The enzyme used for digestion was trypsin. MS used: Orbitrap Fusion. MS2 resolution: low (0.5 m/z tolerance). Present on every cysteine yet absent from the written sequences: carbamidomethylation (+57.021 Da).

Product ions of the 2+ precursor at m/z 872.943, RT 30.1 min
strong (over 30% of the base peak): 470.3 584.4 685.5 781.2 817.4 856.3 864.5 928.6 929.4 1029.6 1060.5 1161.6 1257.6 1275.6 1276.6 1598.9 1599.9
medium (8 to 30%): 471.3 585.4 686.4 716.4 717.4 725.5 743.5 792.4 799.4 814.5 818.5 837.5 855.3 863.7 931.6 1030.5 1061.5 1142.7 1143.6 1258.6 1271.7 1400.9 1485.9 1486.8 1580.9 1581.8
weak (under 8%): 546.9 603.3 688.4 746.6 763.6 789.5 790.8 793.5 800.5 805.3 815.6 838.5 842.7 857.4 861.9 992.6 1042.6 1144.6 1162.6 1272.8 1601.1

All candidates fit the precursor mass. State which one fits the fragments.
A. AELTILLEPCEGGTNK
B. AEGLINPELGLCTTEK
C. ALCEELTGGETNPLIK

The answer is C. The b and y ions that match come to 4 for A, 2 for B and 20 for C.

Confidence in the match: 0.99
Ion assignments: {"y4": 470.3, "y4 iso1": 471.3, "y5": 584.4, "y5 iso1": 585.4, "b5": 603.3, "y6": 685.5, "y6 iso1": 686.4, "a6": 688.4, "b6": 716.4, "b6 iso1": 717.4, "y14^2": 781.2, "a7": 789.5, "b7-18": 799.4, "b7-18 iso1": 800.5, "y7": 814.5, "y7 iso1": 815.6, "b7": 817.4, "b7 iso1": 818.5, "y15^2": 837.5, "parent-18^2": 863.7, "y9": 928.6, "y9 iso1": 929.4, "b9": 931.6, "y10": 1029.6, "y10 iso1": 1030.5, "b10-18": 1042.6, "b10": 1060.5, "b10 iso1": 1061.5, "y11": 1142.7, "y11 iso1": 1143.6, "b11": 1161.6, "b11 iso1": 1162.6, "b12-18": 1257.6, "y12": 1271.7, "y12 iso1": 1272.8, "b12": 1275.6, "b12 iso1": 1276.6, "y13": 1400.9, "b14": 1485.9, "b14 iso1": 1486.8, "b15-18": 1580.9, "b15-17": 1581.8, "b15": 1598.9, "b15 iso1": 1599.9}